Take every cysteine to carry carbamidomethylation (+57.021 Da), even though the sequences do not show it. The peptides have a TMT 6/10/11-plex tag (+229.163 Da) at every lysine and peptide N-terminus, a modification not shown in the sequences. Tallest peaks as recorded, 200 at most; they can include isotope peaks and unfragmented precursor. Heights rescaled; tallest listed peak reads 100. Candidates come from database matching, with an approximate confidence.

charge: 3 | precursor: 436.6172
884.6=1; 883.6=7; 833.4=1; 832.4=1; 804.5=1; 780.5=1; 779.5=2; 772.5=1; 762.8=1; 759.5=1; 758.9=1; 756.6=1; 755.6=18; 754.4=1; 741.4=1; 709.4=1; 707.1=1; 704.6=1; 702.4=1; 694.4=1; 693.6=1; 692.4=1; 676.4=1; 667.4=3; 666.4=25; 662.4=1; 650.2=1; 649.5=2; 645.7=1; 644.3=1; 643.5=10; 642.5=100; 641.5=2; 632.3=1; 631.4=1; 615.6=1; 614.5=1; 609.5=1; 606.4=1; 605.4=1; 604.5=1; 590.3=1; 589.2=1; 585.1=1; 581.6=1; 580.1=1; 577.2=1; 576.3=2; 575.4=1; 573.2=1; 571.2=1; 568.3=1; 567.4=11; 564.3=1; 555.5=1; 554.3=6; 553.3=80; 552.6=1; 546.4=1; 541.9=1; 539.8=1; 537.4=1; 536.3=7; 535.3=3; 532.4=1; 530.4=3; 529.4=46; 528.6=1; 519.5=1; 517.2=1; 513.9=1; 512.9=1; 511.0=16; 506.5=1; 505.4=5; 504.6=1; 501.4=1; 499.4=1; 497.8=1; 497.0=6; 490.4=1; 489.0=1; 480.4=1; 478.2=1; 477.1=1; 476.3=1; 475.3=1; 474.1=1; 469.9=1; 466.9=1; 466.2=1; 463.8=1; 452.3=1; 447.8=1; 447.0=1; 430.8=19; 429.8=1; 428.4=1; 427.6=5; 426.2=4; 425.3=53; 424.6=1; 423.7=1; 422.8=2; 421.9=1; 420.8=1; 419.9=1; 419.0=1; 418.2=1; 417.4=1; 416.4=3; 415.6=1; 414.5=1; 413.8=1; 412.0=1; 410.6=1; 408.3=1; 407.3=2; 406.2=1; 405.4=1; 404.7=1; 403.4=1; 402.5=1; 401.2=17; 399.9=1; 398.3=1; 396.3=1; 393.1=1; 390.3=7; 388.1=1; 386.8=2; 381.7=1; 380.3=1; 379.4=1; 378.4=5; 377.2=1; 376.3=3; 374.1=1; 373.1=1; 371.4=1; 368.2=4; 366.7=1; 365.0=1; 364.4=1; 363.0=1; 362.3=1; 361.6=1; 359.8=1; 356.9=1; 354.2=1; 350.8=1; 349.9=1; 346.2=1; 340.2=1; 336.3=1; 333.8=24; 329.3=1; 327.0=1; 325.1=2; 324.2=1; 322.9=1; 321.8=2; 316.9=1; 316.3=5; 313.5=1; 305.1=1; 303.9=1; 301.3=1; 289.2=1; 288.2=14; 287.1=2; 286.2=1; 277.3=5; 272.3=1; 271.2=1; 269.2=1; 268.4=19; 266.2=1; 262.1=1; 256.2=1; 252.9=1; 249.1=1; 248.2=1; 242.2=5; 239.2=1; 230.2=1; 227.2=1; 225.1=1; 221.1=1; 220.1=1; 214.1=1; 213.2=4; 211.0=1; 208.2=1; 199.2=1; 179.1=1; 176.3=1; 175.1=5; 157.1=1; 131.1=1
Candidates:
1. VSLLIQHLR - 99%
Formula: C57[13C]4H107N16[15N]O14
Mass error: +0.7 ppm
Share of listed intensity explained: 74%
Backbone bonds with an ion: 7 of 8
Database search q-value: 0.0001
From protein: Zinc finger protein 302 (ZNF302, Q9NR11)
Protein positions: 376-384
Ions assigned:
- 175.1: y1
- 213.2: y3^2
- 277.3: y4^2
- 288.2: y2
- 333.8: y5^2
- 378.4: b5^2
- 390.3: y6^2
- 416.4: b2
- 417.4: b2 isotope
- 425.3: y3
- 426.2: y3 isotope
- 430.8: p-H2O^3
- 511.0: b7^2
- 529.4: b3
- 530.4: b3 isotope
- 536.3: y4-NH3
- 537.4: y4-NH3 isotope
- 553.3: y4
- 554.3: y4 isotope
- 567.4: b8^2
- 642.5: b4
- 643.5: b4 isotope
- 666.4: y5
- 667.4: y5 isotope
- 755.6: b5
- 756.6: b5 isotope
- 883.6: b6
- 884.6: b6 isotope

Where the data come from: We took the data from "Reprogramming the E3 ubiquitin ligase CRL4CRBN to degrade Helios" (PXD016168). The sample under study is from Homo sapiens. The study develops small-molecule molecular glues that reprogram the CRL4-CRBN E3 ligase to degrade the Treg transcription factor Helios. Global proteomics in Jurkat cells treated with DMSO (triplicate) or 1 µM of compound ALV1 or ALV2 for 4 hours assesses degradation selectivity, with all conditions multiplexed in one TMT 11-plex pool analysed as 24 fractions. Experimental condition: run type: fraction series; strain: Jurkat; material: cells; health: T-cell acute lymphoblastic leukemia cell line; time: 4 hours; tmt channels: vehicle (DMSO) x3, ALV1 1 µM, ALV2 1 µM; fraction: 10. Proteolysis was carried out with trypsin. Precursors were fragmented using CID; instrument: Orbitrap Fusion Lumos. Fragment m/z values are accurate only to about 0.5.